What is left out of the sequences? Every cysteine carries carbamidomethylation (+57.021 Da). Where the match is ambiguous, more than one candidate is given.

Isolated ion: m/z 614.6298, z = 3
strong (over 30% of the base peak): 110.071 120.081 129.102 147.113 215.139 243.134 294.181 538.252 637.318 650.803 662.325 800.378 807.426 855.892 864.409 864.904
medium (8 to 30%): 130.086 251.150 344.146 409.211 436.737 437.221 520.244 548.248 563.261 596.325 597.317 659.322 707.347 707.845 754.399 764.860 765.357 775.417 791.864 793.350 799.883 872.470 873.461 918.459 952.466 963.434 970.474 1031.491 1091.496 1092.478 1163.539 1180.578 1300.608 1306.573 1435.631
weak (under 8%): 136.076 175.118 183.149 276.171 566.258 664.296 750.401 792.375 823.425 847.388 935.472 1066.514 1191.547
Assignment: none found

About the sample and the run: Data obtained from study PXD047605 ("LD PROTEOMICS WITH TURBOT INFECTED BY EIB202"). Biological source: Scophthalmus maximus. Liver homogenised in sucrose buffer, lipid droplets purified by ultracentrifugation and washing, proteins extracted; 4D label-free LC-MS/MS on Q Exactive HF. The proteins had been digested by trypsin. Instrument: Q Exactive HF, HCD.